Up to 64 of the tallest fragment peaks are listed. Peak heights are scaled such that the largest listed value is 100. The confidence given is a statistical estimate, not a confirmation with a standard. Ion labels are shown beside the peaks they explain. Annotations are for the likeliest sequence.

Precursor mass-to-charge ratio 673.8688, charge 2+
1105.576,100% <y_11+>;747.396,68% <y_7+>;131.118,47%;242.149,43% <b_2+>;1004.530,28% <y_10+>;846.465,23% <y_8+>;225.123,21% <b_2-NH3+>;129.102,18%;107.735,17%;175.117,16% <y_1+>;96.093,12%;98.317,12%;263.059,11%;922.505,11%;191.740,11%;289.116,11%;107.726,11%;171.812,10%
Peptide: LQTGTVGSVESLR
Confidence: 0.90
Calculated mass: 1345.7201 Da
Cleavages seen: 5 of 12
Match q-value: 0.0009
Protein: Carrier domain-containing protein (ASPBRDRAFT_145702, A0A1L9UYG6)
Residues: 1645-1657
Species: Aspergillus brasiliensis
Precursor neutral mass: 1345.723 Da

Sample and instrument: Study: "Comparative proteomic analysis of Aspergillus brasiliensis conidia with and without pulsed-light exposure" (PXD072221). The sample analysed here came from Aspergillus brasiliensis CBS 101740. The sample: strain: CBS 101740; material: conidia; treatment: untreated control; dose: 0 J/cm2. Proteolysis: trypsin. Recorded on Q Exactive HF.